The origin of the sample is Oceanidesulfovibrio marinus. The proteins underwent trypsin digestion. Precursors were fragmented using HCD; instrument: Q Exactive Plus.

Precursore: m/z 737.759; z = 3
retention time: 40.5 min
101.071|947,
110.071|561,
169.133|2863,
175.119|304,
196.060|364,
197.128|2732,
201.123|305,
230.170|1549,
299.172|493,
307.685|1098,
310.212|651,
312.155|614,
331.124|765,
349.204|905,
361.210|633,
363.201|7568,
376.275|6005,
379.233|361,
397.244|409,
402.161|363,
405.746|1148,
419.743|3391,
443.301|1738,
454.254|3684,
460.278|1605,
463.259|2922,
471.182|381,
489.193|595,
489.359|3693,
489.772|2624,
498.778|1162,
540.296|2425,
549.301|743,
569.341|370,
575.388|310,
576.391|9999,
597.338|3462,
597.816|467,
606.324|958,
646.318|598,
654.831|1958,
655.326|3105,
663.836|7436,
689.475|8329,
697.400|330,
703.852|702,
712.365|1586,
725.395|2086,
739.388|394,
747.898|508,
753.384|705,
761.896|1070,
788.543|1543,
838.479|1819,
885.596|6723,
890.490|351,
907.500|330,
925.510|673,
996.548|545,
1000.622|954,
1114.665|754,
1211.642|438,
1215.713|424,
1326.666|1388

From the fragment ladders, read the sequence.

Precursor m/z 737.759, charge 3+, neutral mass 2210.255 Da.

y-ion ladder, read starting at the C-terminus, from H2O plus a proton (19.018):
y1 376.275: +357.257 = K(+229.16)
y2 489.359: +113.084 = L/I
y3 576.391: +87.032 = S
y4 689.475: +113.084 = L/I
y5 788.543: +99.068 = V
y6 885.596: +97.053 = P
y7 1000.622: +115.026 = D
y8 1114.665: +114.043 = N
y9 1215.713: +101.048 = T
Whole peptide (MH+) minus the last y ion: 995.55 = a gap, not read here

b series read N-terminus first; origin at a proton (1.007):
b1 361.210: +360.203 = M with the terminal +229.16
b2 460.278: +99.068 = V
b3 597.338: +137.060 = H
b4 725.395: +128.057 = Q
b5 838.479: +113.084 = L/I
b6 925.510: +87.031 = S
b7 996.548: +71.038 = A
b9 1211.642: +215.094 = a gap, perhaps N + T, or Q + S
b10 1326.666: +115.024 = D

The matched peptide reads (tmt)-MVHQLSATNDPVLSLK(tmt) and has a calculated mass of 2210.250 Da. Caveat: nothing in these steps tells L from I.

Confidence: high, 99%
Ions assigned: imm Q (101.071) | imm H (110.071) | internal PV-28 (169.133) | internal PV (197.128) | internal LS (201.123) | cleaved tag (230.170) | b3(2+) (299.172) | internal PVL (310.212) | internal DPV (312.155) | internal TND (331.124) | b1 (361.210) | b4(2+) (363.201) | y1 (376.275) | internal PVLS (397.244) | internal ATND (402.161) | b5(2+) (419.743) | y6(2+) (443.301) | b6-18(2+) (454.254) | b2 (460.278) | b6(2+) (463.259) | y2 (489.359) | b7-18(2+) (489.772) | b7(2+) (498.778) | b8-18(2+) (540.296) | b8(2+) (549.301) | a3 (569.341) | y3 (576.391) | b3 (597.338) | b9-17(2+) (597.816) | b9(2+) (606.324) | b10-18(2+) (654.831) | b10-17(2+) (655.326) | b10(2+) (663.836) | y4 (689.475) | a4 (697.400) | b11-17(2+) (703.852) | b11(2+) (712.365) | b4 (725.395) | b12-17(2+) (753.384) | b12(2+) (761.896) | y5 (788.543) | b5 (838.479) | y6 (885.596) | b6-18 (907.500) | b6 (925.510) | b7 (996.548) | y7 (1000.622) | y8 (1114.665) | b9 (1211.642) | y9 (1215.713) | b10 (1326.666)